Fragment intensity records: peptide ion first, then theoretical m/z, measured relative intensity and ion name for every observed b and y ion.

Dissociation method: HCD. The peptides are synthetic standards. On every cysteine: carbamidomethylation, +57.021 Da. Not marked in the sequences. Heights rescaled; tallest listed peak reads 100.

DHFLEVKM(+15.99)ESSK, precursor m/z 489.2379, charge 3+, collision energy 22
147.113	6	y1
234.145	3	y2
253.093	47	b2
299.131	2	y5^2+
321.177	5	y3
363.179	8	y6^2+
400.162	11	b3
412.713	100	y7^2+
435.229	1	b7^2+
450.219	4	y4
477.234	11	y8^2+
513.246	8	b4
533.776	17	y9^2+
573.268	6	b9^2+
597.255	17	y5
607.310	85	y10^2+
616.784	3	b10^2+
642.288	47	b5
660.300	4	b11^2+
675.840	2	y11^2+
725.350	6	y6
741.357	10	b6
824.418	2	y7
869.452	1	b7
953.461	2	y8

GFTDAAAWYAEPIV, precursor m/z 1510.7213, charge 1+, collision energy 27
328.223	68	y3
492.209	19	b5
563.246	43	b6
634.283	100	b7
820.362	97	b8
983.426	54	b9
1054.463	51	b10
1183.505	70	b11

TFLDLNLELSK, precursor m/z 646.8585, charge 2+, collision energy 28
147.113	8	y1
234.145	6	y2
249.123	77	b2
347.229	7	y3
362.207	8	b3
476.271	9	y4
477.234	7	b4
522.800	6	y9^2+
589.356	8	y5
596.335	5	y10^2+
703.398	21	y6
816.483	23	y7
931.509	60	y8
1044.594	100	y9
1191.662	3	y10

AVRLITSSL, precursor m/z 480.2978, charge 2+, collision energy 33
132.102	98	y1
171.113	7	b2
219.134	100	y2
327.214	16	b3
395.245	24	y7^2+
440.298	18	b4
553.382	44	b5
654.430	33	b6
741.462	41	b7
789.483	11	y7
828.494	40	b8

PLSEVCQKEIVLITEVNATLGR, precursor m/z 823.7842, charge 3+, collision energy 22
175.119	6	y1
211.144	7	b2
232.140	25	y2
345.224	17	y3
427.219	5	b4
446.272	19	y4
480.759	6	y9^2+
517.309	18	y5
526.287	18	b5
536.261	10	b9^2+
537.301	8	y10^2+
592.803	19	b10^2+
631.352	52	y6
642.337	42	b11^2+
698.879	76	b12^2+
730.421	54	y7
755.421	58	b13^2+
805.945	30	b14^2+
859.463	49	y8
870.466	12	b15^2+
920.000	11	b16^2+
942.471	7	b8
960.511	100	y9
977.022	7	b17^2+
1012.540	9	b18^2+
1073.595	40	y10
1184.598	5	b10
1186.679	18	y11
1283.666	10	b11
1285.747	7	y12
1396.750	7	b12